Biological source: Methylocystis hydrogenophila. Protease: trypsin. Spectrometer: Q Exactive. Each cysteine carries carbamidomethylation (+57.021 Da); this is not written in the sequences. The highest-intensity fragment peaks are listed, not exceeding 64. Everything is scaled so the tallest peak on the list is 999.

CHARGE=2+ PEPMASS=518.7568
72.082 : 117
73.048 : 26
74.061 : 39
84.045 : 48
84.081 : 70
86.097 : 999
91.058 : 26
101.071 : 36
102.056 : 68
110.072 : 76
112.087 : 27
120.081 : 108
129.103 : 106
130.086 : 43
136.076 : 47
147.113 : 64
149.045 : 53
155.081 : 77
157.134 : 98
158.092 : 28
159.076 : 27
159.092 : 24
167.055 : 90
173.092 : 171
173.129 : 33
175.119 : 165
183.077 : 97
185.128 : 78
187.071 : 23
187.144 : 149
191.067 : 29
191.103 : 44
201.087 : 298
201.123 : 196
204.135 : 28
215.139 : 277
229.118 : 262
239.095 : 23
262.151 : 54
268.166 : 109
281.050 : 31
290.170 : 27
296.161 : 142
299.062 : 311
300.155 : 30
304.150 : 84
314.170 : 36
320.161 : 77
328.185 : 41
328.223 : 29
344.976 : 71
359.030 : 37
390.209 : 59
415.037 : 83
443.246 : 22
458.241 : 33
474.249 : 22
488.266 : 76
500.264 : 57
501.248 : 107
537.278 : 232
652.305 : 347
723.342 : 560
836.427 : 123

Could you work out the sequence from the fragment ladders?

Precursor: m/z 518.7568; charge: 2+; neutral mass: 1035.499 Da.

y series, C-terminal residue first, counted from water plus a proton (19.018):
y1 175.119: +156.101 = R
y2 262.151: +87.032 = S
y3 390.209: +128.058 = Q
y4 537.278: +147.069 = F
y5 652.305: +115.027 = D
y6 723.342: +71.037 = A
y7 836.427: +113.085 = L/I
MH+ exceeds the last y ion by 200.08, corresponding to possibly A + E

b series, read from the N-terminus, starting from a proton (1.007):
b2 201.087: +200.080 = possibly A + E
b3 314.170: +113.083 = L/I

Reading, N- to C-terminus: {200.080}LADFQSR (unresolved stretches are given as masses). Each L may be isoleucine.

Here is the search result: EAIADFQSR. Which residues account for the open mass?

200.080 = EA (calculated 200.080)
Calculated mass 1035.499 Da; observed 1035.499 Da.

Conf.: very strong
Marked peaks:
immonium E-H2O: 84.045
immonium L/I: 86.097
immonium Q: 101.071
a1: 102.056
immonium R-NH3: 112.087
immonium F: 120.081
internal AI-CO: 157.134
y1-NH3: 158.092
internal AD-CO: 159.076
a2: 173.092
y1: 175.119
b2-H2O: 183.077
internal AI: 185.128
internal AD: 187.071
b2: 201.087
y2: 262.151
b3-H2O: 296.161
internal IAD: 300.155
b3: 314.170
y3: 390.209
y4: 537.278
y5: 652.305
y6: 723.342
y7: 836.427